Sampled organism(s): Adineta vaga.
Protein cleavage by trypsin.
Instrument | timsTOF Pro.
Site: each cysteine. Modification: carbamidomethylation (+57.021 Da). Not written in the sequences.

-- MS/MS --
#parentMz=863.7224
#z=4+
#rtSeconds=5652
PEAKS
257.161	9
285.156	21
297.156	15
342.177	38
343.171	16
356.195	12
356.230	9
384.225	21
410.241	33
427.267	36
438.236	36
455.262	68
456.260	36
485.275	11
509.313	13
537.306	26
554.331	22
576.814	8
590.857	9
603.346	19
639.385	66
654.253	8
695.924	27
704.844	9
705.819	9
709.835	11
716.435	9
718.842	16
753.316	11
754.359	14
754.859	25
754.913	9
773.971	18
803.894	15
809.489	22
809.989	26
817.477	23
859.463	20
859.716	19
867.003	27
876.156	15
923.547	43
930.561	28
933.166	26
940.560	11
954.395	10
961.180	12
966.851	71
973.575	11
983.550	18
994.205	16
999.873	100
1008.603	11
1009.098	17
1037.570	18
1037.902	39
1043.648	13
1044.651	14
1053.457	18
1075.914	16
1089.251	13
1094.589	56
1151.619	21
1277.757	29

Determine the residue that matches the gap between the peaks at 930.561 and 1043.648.
Peak-to-peak difference 113.087; matches leucine or isoleucine (L/I), residue mass 113.084.

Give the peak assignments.
257.16 is y(2)-H2O, 285.16 is GNI internal, 342.18 is b(4), 384.23 is VGNI internal, 427.27 is a(5), 438.24 is b(5)-NH3, 455.26 is b(5), 537.31 is b(6)-NH3, 554.33 is b(6), 590.86 is y(10)^2+, 603.35 is y(5), 639.39 is y(11)^2+, 695.92 is y(12)^2+, 709.84 is b(14)-H2O^2+, 716.44 is y(6), 718.84 is b(14)^2+, 754.36 is b(15)^2+, 754.86 is b(15)^2+ isotope, 773.97 is y(14)^2+, 803.89 is b(16)^2+, 809.49 is y(15)^2+, 809.99 is y(15)^2+ isotope, 817.48 is y(7), 859.46 is p-NH3^4+, 859.72 is p-NH3^4+ isotope, 867.00 is y(16)^2+, 923.55 is y(17)^2+, 930.56 is y(8), 933.17 is y(26)^3+, 966.85 is y(27)^3+, 999.87 is y(28)^3+, 1008.60 is y(19)^2+, 1009.10 is y(19)^2+ isotope, 1037.57 is y(29)^3+, 1037.90 is y(29)^3+ isotope, 1043.65 is y(9), 1044.65 is y(9) isotope, 1094.59 is y(31)^3+, 1277.76 is y(11)

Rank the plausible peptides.
AVGNIVTGDDHQTQAVLDAGVLPHLLTLLQSQK
ID confidence: 99%
Not ruled out: none found

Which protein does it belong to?
Importin subunit alpha (EDS130_LOCUS16797, A0A814JJH4, Adineta ricciae), residues 309 to 341 (shared; other genes: 4).

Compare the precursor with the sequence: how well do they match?
The expected m/z is 863.7190, making the error +3.9 ppm.